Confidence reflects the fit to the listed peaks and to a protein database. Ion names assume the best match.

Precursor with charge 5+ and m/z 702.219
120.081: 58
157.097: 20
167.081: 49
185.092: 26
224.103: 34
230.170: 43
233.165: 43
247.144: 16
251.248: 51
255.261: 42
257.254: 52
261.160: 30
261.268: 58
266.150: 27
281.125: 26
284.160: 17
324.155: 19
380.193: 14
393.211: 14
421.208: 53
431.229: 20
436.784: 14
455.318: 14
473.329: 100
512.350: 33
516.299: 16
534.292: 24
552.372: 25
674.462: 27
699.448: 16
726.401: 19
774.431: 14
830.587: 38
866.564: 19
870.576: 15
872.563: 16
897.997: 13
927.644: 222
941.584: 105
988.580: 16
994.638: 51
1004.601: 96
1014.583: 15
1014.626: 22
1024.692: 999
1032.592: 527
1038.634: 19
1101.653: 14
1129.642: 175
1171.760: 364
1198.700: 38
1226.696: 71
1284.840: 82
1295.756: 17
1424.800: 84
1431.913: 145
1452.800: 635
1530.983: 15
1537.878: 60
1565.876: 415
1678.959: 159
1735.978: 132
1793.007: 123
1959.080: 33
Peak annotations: y2 = 473.329, y3 = 830.587, y4 = 927.644, y5 = 1024.692, y6 = 1171.760, y7 = 1284.840, y8 = 1431.913, y9 = 1530.983, b2 = 674.462, b4 = 872.563, b4^2+ = 436.784, b5 = 1032.592, b6 = 1129.642, b7 = 1226.696, b9 = 1452.800, b10 = 1565.876, b11 = 1678.959, b12 = 1735.978, b13 = 1793.007, y2-H2O = 455.318, b5-H2O = 1014.583, b10-H2O^2+ = 774.431, b15-H2O = 1959.080, a5 = 1004.601, a6 = 1101.653, a7 = 1198.700, a9 = 1424.800, a10 = 1537.878, internal PS-CO = 157.097, internal PS-H2O = 167.081, internal PS = 185.092, internal FI-CO = 233.165, internal VF = 247.144, internal FI = 261.160, internal PSV-H2O = 266.150, internal PSV = 284.160, internal PPE = 324.155, internal PPPE = 421.208, internal PSVF = 431.229, internal PPPEL = 534.292, internal PPK[TMT6plex] = 552.372, immonium F = 120.081, tag ion = 230.170
Best match: [TMT6plex]-SK[TMT6plex]PTC[Carbamidomethyl]PPPELLGGPSVFIFPPK[TMT6plex]PK[TMT6plex]
Reliability: firm, 99%
Modifications: a TMT 6/10/11-plex tag on the N-terminus, a TMT 6/10/11-plex tag on K2, carbamidomethylation on C5, a TMT 6/10/11-plex tag on K22 and a TMT 6/10/11-plex tag on K24 | Elemental formula: C155[13C]16H272N32[15N]4O39S | Explained intensity: 89% | Backbone bonds with an ion: 18 of 23 | Precursor neutral mass: 3506.059 Da | Specificity: one end was not made by the enzyme | Residues whose order the peaks leave open: S1-K2, P3-T4, P8-E9, P14-S15, P23-K24

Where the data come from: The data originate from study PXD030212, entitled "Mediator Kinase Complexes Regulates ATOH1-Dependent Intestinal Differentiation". The sample was obtained from Mus musculus. Recorded for this sample: material: small intestinal organoids. enzyme=trypsin. Tandem mass spectra were obtained on Orbitrap Exploris 480.